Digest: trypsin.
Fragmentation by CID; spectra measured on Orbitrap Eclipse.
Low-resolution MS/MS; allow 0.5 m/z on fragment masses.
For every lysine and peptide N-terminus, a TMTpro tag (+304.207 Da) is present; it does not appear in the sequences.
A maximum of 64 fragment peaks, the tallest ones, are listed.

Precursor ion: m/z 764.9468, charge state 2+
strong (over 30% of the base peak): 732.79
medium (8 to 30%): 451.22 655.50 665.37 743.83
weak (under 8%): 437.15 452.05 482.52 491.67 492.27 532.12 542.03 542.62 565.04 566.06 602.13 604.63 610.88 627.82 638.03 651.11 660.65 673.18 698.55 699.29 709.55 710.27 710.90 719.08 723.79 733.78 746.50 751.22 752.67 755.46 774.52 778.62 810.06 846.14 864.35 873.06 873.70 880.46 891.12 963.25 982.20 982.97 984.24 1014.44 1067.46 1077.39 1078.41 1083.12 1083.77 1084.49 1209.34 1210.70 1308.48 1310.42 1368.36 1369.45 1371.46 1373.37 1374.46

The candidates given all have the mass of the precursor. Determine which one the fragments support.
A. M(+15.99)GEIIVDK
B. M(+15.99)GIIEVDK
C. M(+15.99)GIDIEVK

A, peptide M(+15.99)GEIIVDK. Matched b and y ions per candidate: 11 for A, 8 for B and 4 for C.

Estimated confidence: very strong
Peaks accounted for: 451.22 y1; 566.06 y2; 665.37 y3; 1077.39 y7; 638.03 b3; 751.22 b4; 864.35 b5; 963.25 b6; 1078.41 b7